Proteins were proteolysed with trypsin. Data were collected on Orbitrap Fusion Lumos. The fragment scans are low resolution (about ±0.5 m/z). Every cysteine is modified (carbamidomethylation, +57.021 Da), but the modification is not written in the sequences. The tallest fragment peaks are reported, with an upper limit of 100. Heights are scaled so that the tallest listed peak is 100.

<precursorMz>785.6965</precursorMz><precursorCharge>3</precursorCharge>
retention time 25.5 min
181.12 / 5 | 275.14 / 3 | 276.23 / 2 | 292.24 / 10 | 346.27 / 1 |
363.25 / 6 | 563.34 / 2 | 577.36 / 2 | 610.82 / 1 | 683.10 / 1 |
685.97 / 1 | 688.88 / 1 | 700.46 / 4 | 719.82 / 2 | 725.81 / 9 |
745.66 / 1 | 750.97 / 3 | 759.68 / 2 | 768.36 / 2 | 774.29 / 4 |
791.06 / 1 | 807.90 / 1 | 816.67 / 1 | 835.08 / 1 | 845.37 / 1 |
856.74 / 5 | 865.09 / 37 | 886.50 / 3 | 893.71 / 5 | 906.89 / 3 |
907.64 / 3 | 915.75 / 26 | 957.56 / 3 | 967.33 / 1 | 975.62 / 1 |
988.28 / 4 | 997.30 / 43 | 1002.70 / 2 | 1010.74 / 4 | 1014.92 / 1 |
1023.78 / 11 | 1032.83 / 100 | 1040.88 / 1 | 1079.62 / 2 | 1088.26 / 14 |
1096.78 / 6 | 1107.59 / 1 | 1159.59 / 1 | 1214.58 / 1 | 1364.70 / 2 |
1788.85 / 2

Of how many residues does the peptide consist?
20 residues in total.

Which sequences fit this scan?
YQAYTPNFRQEAGEHGTETR
Reliability: confident

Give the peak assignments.
| m/z | ion |
|---|---|
| 275.14 | b2-17 |
| 292.24 | b2 |
| 363.25 | b3 |
| 563.34 | y5 |
| 700.46 | y6 |
| 725.81 | y19-18^3 or y19-17^3 |
| 865.09 | y15^2 |
| 886.50 | y8 |
| 915.75 | y16^2 |
| 957.56 | y9 |
| 988.28 | y17-18^2 |
| 997.30 | y17^2 |
| 1023.78 | y18-18^2 |
| 1032.83 | y18^2 |
| 1088.26 | y19-17^2 |
| 1096.78 | y19^2 |
| 1214.58 | y11 |

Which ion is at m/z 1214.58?
The m/z 1214.58 peak is y11, meaning the last 11 residues (QEAGEHGTETR), charge 1+.

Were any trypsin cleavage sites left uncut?
Uncut after R9; total 1.

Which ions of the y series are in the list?
y5, y6, y8, y9, y11, y15, y16, y17, y18 and y19.